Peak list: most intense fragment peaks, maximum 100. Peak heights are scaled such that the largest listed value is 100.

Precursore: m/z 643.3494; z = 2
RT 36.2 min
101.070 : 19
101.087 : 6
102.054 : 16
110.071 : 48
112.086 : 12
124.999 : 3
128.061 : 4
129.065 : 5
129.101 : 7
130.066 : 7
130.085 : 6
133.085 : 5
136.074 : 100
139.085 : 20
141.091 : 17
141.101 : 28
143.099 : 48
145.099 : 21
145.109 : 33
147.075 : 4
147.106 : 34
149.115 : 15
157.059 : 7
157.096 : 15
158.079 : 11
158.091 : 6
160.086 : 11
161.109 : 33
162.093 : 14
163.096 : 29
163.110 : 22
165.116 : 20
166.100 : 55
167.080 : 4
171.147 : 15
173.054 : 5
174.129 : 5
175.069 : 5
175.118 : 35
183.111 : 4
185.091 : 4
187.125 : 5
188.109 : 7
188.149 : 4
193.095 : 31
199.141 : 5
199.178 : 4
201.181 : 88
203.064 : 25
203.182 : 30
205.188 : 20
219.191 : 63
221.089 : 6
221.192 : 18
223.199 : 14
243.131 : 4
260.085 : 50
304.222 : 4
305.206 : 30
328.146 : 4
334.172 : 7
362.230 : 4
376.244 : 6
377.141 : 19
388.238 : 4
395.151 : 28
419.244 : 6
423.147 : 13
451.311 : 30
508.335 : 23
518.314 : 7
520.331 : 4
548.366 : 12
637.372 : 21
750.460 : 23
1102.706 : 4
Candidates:
* SDGYILEGK(itraq8): very high, 99%
PTMs: an iTRAQ 8-plex tag on K9
Formula: C50[13C]7H92N13[15N]O19
Calculated monoisotopic mass: 1284.6868 Da
Matched intensity: 25%
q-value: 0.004
Species: Drosophila melanogaster
Order not fixed by the main ion series: S1-D2
Peak identities:
| m/z | ion |
|---|---|
| 102.054 | imm. E |
| 136.074 | imm. Y |
| 175.069 | a2 |
| 203.064 | b2 |
| 260.085 | b3 |
| 334.172 | int(GYI) |
| 395.151 | a4 |
| 423.147 | b4 |
| 451.311 | y1 |
| 508.335 | y2 |
| 637.372 | y3 |
| 750.460 | y4 |

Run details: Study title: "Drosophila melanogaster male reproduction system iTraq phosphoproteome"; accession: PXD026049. Taxonomy: Drosophila melanogaster. Male reproductive systems (testis, accessory gland, ejaculatory duct and bulb) dissected; proteins extracted, digested, iTRAQ-labelled, phosphopeptides enriched with TiO2; LC-MS/MS on Q Exactive HF. Conditions of this sample: material: male reproductive system (testis, accessory gland, ejaculatory duct, ejaculatory bulb); extract: TiO2 phosphopeptide enrichment; mixed conditions: Wolbachia wMel-infected and uninfected males, 3 replicates each. The proteins were cleaved with trypsin. Which instrument and fragmentation? Q Exactive HF and HCD.